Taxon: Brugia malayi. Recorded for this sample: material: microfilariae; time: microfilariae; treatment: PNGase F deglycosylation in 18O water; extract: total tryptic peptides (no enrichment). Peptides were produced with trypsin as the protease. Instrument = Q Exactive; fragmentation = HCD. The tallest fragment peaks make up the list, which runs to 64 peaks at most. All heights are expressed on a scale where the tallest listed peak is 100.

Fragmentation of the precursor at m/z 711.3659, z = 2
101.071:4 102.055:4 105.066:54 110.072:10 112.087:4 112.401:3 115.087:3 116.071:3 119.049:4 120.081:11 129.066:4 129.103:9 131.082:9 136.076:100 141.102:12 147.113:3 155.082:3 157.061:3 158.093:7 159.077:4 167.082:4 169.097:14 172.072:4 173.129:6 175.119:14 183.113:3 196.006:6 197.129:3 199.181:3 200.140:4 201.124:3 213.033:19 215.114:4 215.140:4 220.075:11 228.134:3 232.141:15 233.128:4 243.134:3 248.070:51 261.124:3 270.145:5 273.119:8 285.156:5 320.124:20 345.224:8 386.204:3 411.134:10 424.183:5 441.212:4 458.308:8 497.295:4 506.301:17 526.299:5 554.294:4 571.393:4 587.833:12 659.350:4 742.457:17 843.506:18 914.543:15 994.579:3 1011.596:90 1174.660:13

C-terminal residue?
R (arginine).

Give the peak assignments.
175.119 [y1] | 232.141 [y2] | 345.224 [y3] | 458.308 [y4] | 571.393 [y5] | 742.457 [y7] | 843.506 [y8] | 914.543 [y9] | 1011.596 [y10] | 506.301 [y10(2+)] | 1174.660 [y11] | 587.833 [y11(2+)] | 248.070 [b2] | 411.134 [b3] | 158.093 [y1-17] | 215.114 [y2-17] | 497.295 [y10-18(2+)] | 220.075 [a2] | 131.082 [int(TG-28)] | 141.102 [int(PA-28)] | 159.077 [int(TG)] | 169.097 [int(PA)] | 172.072 [int(GN)] | 200.140 [int(NL-28)] | 228.134 [int(NL)] | 233.128 [int(YP-28)] | 261.124 [int(YP)] | 270.145 [int(PAT)] | 273.119 [int(TGN)] | 285.156 [int(GNL)] | 386.204 [int(TGNL)] | 441.212 [int(PATGN)] | 554.294 [int(PATGNL)] | 112.087 [Imm-R-17] | 136.076 [Imm-Y]

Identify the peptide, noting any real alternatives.
SC(+57.02)YPATGNLLIGR, almost certain

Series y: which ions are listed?
y1, y2, y3, y4, y5, y7, y8, y9, y10 and y11.